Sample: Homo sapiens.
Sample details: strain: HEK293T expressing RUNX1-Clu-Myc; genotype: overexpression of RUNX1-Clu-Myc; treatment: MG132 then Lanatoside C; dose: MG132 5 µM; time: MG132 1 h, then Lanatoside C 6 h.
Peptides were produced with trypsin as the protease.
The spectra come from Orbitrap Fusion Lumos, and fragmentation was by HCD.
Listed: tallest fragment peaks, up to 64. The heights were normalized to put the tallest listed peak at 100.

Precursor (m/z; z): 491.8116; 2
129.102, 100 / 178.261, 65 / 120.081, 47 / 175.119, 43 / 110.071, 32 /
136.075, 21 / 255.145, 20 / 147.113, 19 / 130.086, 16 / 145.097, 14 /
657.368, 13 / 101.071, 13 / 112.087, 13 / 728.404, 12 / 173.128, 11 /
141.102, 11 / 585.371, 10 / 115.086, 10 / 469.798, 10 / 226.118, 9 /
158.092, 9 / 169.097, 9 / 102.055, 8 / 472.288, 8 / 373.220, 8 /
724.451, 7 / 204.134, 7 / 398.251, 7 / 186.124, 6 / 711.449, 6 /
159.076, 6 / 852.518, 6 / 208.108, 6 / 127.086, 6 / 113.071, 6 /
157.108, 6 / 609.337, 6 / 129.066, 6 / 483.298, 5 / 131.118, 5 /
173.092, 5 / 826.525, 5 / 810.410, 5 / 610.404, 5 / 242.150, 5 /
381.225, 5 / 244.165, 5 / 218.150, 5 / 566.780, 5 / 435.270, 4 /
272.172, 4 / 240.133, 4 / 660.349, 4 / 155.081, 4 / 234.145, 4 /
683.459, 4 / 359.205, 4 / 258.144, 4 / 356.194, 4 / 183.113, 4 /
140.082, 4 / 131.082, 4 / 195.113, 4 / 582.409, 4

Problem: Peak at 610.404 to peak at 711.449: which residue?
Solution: Gap 101.045: threonine (T), residue mass 101.048.

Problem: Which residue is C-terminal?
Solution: R, arginine.

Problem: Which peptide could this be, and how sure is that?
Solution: IQRLVTPR
Certainty: confident
Close rivals: nothing close

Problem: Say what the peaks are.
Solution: imm(Q) = 101.071 | imm(R-NH3) = 112.087 | y1-H2O = 157.108 | y1-NH3 = 158.092 | y1 = 175.119 | b2 = 242.150 | y2-NH3 = 255.145 | y2 = 272.172 | y3-NH3 = 356.194 | y3 = 373.220 | b3-NH3 = 381.225 | b3 = 398.251 | y7^2 = 435.270 | y4 = 472.288 | prec-NH3^2 = 483.298 | a5 = 582.409 | y5 = 585.371 | b5 = 610.404 | a6 = 683.459 | b6 = 711.449 | y6-NH3 = 724.451